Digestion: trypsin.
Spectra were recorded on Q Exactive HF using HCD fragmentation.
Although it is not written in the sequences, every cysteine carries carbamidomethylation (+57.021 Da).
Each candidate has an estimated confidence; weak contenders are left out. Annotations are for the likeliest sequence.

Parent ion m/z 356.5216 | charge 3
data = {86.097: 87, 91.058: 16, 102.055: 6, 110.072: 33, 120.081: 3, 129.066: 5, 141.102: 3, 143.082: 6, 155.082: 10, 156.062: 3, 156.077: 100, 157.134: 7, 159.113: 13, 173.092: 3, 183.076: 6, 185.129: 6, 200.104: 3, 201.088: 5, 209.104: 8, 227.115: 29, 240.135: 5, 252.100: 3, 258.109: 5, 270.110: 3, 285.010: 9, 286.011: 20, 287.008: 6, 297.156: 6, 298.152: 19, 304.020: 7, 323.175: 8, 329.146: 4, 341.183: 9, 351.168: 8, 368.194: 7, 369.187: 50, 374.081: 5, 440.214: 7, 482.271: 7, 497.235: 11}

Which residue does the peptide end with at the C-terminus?
Histidine, H.

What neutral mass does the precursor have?
1066.543 Da; that is (m/z − 1.00728) times 3.

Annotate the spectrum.
mz,ion
156.077,y1
227.115,y2
298.152,y3
369.187,y4
482.271,y5
341.183,y8^2
201.088,b2
209.104,y2-H2O
183.076,b2-H2O
270.110,b3-H2O
440.214,b5-H2O
497.235,b6-H2O
102.055,a1
173.092,a2
129.066,int AG
143.082,int AA
157.134,int AI-CO
185.129,int AI
200.104,int AGA
86.097,L/I immonium
110.072,H immonium

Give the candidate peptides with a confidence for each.
EASVAGAIAAAH - firm

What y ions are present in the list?
y1, y2, y3, y4, y5 and y8.